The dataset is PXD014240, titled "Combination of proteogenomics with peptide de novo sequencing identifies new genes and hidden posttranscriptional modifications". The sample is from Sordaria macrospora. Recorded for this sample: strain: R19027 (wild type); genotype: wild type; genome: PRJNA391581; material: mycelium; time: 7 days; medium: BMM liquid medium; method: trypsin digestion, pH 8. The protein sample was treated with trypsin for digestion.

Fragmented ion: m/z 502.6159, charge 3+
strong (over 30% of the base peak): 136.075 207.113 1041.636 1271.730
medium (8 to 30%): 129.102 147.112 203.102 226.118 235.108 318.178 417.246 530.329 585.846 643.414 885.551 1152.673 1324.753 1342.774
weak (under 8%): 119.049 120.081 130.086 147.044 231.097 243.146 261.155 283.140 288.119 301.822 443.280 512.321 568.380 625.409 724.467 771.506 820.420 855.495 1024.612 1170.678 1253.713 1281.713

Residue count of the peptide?
It contains 14 residues.

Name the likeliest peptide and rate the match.
YATEGVNKLLVGNK
Probability: 0.99

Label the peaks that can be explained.
y1-H2O	129.102
y1-NH3	130.086
immonium Y	136.075
y1	147.112
internal-TE-CO	203.102
a2	207.113
internal-TE	231.097
b2	235.108
y2-H2O	243.146
y2	261.155
internal-TEG	288.119
y3	318.178
y4	417.246
y8^2+	443.280
y5	530.329
y11^2+	585.846
y6	643.414
y7	771.506
y8	885.551
y10-NH3	1024.612
y10	1041.636
y11-H2O	1152.673
y11	1170.678
y12-H2O	1253.713
y12	1271.730
y13-H2O	1324.753
y13	1342.774

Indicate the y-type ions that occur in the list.
y1, y2, y3, y4, y5, y6, y7, y8, y10, y11, y12 and y13.

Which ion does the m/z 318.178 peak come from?
m/z 318.178 corresponds to y3, i.e. the last 3 residues (GNK), charge 1+.

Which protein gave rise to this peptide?
GTP-binding protein ypt1 (SMACR_12708, A0A8S8ZJM3), residues 17 to 30.